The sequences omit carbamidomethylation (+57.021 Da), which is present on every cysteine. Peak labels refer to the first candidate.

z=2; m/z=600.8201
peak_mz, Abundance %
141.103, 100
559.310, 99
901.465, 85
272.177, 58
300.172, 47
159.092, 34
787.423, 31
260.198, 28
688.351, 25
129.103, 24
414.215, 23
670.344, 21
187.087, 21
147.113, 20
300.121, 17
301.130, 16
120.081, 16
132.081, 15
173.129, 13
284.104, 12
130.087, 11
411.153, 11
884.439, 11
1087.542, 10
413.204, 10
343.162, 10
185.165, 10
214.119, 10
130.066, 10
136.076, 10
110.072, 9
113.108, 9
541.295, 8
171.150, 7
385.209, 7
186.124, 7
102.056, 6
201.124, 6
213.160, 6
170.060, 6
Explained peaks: y1 +K 147.113; y2 +L 260.198; y5 +PSD 559.310; y6 +E 688.351; y7 +V 787.423; y8 +N 901.465; y9 +W 1087.542; b2 +IW 300.172; b3 +N 414.215; y1-H2O 129.103; y1-NH3 130.087; y5-H2O 541.295; y6-H2O 670.344; y7-H2O 2+ 385.209; y8-NH3 884.439; a2 272.177; int(NV-CO) 186.124; int(NV) 214.119; int(PSD) 300.121; int(WN) 301.130; int(NVE) 343.162; int(VEPS) 413.204; imm. E 102.056; imm. W 159.092
Call: IWNVEPSDLK (0.99)
Formula: C55H85N13O17 | Monoisotopic mass: 1199.6186 Da | Intensity explained: 70% | Bonds covered: 7 of 9 | Protein's organism: Homo sapiens | Precursor neutral mass: 1199.626 Da | Stretches of unproven order: P6-D8

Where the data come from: The sample is from Homo sapiens. Conditions of this sample: method: Q Exactive, LC-MS/MS. For these spectra the fragmentation method was HCD.